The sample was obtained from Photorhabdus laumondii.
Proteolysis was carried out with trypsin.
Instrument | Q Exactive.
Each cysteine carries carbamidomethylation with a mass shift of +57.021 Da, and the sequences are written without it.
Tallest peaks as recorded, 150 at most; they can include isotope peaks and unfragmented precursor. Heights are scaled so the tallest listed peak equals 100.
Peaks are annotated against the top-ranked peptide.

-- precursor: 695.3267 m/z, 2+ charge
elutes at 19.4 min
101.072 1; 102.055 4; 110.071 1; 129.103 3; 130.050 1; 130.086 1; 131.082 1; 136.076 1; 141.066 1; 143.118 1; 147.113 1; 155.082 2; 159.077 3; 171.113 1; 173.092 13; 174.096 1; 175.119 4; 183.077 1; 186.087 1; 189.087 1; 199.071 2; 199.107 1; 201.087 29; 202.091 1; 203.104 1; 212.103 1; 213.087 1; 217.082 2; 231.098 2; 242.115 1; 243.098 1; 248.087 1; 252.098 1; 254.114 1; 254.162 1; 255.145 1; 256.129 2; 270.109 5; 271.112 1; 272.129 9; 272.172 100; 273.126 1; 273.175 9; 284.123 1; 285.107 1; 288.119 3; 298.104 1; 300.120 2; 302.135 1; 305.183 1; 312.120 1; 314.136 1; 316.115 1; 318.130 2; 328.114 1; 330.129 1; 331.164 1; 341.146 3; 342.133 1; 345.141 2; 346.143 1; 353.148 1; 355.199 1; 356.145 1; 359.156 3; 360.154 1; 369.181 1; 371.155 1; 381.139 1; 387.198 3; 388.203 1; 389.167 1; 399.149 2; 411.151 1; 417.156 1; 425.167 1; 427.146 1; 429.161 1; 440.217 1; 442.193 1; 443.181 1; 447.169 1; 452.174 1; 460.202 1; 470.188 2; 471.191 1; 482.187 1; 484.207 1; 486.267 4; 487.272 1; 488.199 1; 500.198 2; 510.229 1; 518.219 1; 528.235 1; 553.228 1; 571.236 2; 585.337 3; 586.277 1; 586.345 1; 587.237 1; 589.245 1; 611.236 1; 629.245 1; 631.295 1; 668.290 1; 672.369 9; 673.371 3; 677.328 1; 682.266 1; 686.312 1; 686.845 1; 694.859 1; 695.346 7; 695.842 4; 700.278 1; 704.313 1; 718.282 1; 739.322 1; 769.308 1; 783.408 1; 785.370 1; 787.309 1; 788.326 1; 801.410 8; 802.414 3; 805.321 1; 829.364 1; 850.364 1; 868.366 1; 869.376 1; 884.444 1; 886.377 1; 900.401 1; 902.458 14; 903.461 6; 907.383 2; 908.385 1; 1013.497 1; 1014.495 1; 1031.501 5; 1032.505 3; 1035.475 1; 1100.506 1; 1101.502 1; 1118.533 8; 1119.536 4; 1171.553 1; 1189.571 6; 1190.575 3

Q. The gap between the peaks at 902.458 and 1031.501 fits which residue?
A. They sit 129.043 apart, and that matches glutamate (E) (residue mass 129.043).

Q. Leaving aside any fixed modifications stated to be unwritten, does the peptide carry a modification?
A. Negative.

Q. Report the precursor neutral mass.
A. Take the m/z, subtract 1.00728, multiply what remains by 2, and you get 1388.639 Da.

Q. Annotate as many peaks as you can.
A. 102.055 is immonium E | 131.082 is int(AS-CO) | 141.066 is int(AS-H2O) | 159.077 is int(AS) | 173.092 is a(2) | 174.096 is a(2) isotope | 175.119 is y(1) | 183.077 is b(2)-H2O | 189.087 is int(SE-CO) | 199.071 is int(SE-H2O) | 201.087 is b(2) | 202.091 is b(2) isotope | 203.104 is int(ET-CO) | 213.087 is int(DP) | 217.082 is int(SE) | 231.098 is int(ET) | 254.114 is b(3)-H2O | 254.162 is y(2)-H2O | 255.145 is y(2)-NH3 | 270.109 is int(EAS-H2O) | 271.112 is int(EAS-H2O) isotope | 272.172 is y(2) | 273.175 is y(2) isotope | 288.119 is int(EAS) | 300.120 is int(SET-H2O) | 318.130 is int(SET) | 331.164 is a(4) | 341.146 is b(4)-H2O | 359.156 is b(4) | 360.154 is b(4) isotope | 387.198 is y(3) | 388.203 is y(3) isotope | 389.167 is int(ASET) | 417.156 is int(EASE) | 447.169 is int(SETE) | 460.202 is a(5) | 470.188 is b(5)-H2O | 471.191 is b(5)-H2O isotope | 486.267 is y(4) | 487.272 is y(4) isotope | 488.199 is b(5) | 571.236 is b(6)-H2O | 585.337 is y(5) | 586.277 is y(11)-H2O^2+ | 586.345 is y(5) isotope | 589.245 is b(6) | 672.369 is y(6) | 673.371 is y(6) isotope | 700.278 is b(7)-H2O | 787.309 is b(8)-H2O | 801.410 is y(7) | 802.414 is y(7) isotope | 805.321 is b(8) | 884.444 is y(8)-H2O | 886.377 is b(9)-H2O | 902.458 is y(8) | 903.461 is y(8) isotope | 1013.497 is y(9)-H2O | 1014.495 is y(9)-H2O isotope | 1031.501 is y(9) | 1032.505 is y(9) isotope | 1118.533 is y(10) | 1119.536 is y(10) isotope | 1171.553 is y(11)-H2O | 1189.571 is y(11) | 1190.575 is y(11) isotope

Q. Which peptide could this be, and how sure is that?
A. AEASETESVVDPR
Probability correct: 99%